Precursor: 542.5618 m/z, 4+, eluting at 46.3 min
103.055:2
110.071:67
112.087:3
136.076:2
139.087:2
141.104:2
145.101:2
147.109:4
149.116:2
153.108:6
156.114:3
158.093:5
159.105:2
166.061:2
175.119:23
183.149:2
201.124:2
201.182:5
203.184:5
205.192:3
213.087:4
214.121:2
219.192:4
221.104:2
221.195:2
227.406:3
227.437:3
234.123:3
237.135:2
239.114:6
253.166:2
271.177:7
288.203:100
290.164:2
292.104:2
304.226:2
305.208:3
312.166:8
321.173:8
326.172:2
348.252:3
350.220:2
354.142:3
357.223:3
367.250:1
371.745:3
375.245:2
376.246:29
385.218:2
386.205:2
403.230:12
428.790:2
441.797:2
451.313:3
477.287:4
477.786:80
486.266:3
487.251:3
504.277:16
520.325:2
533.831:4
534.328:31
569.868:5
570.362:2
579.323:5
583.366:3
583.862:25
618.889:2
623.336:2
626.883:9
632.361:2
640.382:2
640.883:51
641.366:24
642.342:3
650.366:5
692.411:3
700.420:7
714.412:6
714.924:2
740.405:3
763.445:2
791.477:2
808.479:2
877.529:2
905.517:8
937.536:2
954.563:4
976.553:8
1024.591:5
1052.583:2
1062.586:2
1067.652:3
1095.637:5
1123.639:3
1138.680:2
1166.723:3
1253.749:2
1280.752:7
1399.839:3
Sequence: [+304.2054]-APIRPDIVNFVHTN[+0.9840]LR
Reliability: 99%
Next best: n/a
PTMs: an iTRAQ 8-plex tag on the N-terminus and deamidation on N14; Chemical formula: C91[13C]7H159N28[15N]O26; Precursor error: -1.6 ppm; Backbone bonds with an ion: 12 of 15; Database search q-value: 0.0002; Protein match: Large ribosomal subunit protein uL4 (RPL4, A0A452ECC0); Taxon: Capra hircus; Measured neutral mass: 2166.218 Da
Interpreted peaks: y2 at 288.203, b6^2 at 477.786, Imm-H at 110.071, b9^2 at 640.883, b7^2 at 534.328, b1 at 376.246, b8^2 at 583.862, y1 at 175.119, y4 at 504.277, y3 at 403.230, y5^2 at 321.173, y5-H2O^2 at 312.166, b9 at 1280.752, y2-NH3 at 271.177, b10^2 at 714.412, internal HT at 239.114, internal PIRPD at 579.323, y1-NH3 at 158.093, internal PD at 213.087, b6 at 954.563, b7 at 1067.652, b4^2 at 371.745, y6 at 740.405, internal PIRPDI at 692.411, internal HTN[+0.9840] at 354.142, y4-NH3 at 487.251, a1 at 348.252, Imm-R-NH3 at 112.087, b8 at 1166.723, y4-H2O at 486.266, y3-NH3 at 386.205, internal VH at 237.135, b6-NH3 at 937.536, internal PDI at 326.172, y3-H2O at 385.218, b9-NH3^2 at 632.361, internal HT-H2O at 221.104

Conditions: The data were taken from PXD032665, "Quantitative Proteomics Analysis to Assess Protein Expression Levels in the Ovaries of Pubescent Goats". This one is from Capra hircus. Sample conditions: strain: Anhui white goat; material: ovary; itraq mix: prepubertal and pubertal ovaries. Proteolysis was carried out with trypsin. Data acquired on Q Exactive HF.